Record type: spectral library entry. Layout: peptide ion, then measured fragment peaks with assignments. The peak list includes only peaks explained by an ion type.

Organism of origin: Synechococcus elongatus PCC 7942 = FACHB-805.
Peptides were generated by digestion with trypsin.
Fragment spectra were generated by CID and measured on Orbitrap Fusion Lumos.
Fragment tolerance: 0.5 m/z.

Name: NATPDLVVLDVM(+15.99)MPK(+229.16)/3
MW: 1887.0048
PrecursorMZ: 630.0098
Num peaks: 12
376.3 26 y(1)
473.4 100 y(2)
474.4 24 y(2) isotope
540.0 29 y(7)^2
560.5 19 b(11)-18^2
589.6 97 y(8)^2
594.4 22 b(6)-18
604.5 30 y(3)
612.4 74 b(6)
711.4 34 b(7)
751.5 19 y(4)
801.7 51 y(12)^2
ID confidence: fairly confident
Could also be: NATPDLVVLDVMM(+15.99)PK(+229.16) [doubtful]

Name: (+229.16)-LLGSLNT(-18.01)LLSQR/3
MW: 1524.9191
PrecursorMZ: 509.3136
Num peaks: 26
341.5 7 y(6)-18^2
350.3 31 y(6)^2
390.2 74 y(3)
391.2 11 y(3) isotope
407.4 89 y(7)^2
447.0 9 b(7)-18^2
456.0 24 b(7)^2
464.0 19 y(8)^2
485.3 9 y(4)-18
503.3 100 y(4)
504.3 17 y(4) isotope
512.5 8 b(8)^2
513.4 10 b(3)
569.1 22 b(9)^2
582.4 22 b(4)-18
600.4 70 b(4)
601.4 18 b(4) isotope
616.5 17 y(5)
617.4 7 y(5) isotope
695.5 7 b(5)-18
713.5 54 b(5)
714.5 14 b(5) isotope
813.5 42 y(7)
814.5 27 y(7) isotope
827.5 31 b(6)
828.5 12 b(6) isotope
ID confidence: fairly confident

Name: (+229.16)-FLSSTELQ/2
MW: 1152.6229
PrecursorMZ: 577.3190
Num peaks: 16
243.2 2 y(2)-17
260.1 21 y(2)
371.2 2 y(3)-18
377.3 3 b(1)
389.2 3 y(3)
490.4 9 b(2) or y(4)
549.5 3 a(3)
559.5 19 b(3)-18
560.4 3 b(3)-18 isotope
568.4 11 precursor-18^2
765.4 8 b(5)
766.5 3 b(5) isotope
894.5 68 b(6)
895.5 22 b(6) isotope
1007.6 100 b(7)
1008.6 43 b(7) isotope
ID confidence: confident

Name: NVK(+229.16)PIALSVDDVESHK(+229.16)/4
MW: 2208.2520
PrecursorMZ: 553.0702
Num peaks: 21
214.1 6 b(2)
286.3 28 b(3)^2
391.2 9 b(5)^2
414.9 5 y(5)^2
426.7 17 b(6)^2
453.3 16 y(10)^3
483.5 15 b(7)^2
526.7 5 b(8)^2
530.0 16 y(7)^2
547.1 7 y(13)^3
571.4 41 b(3)
572.4 10 b(3) isotope
579.3 11 y(8)^2
623.0 40 y(9)^2
666.4 26 y(14)^3
679.6 38 y(10)^2
712.3 8 y(4)-17
715.1 82 y(11)^2
741.1 26 b(12)^2
771.7 8 y(12)^2
820.2 100 y(13)^2
ID confidence: confident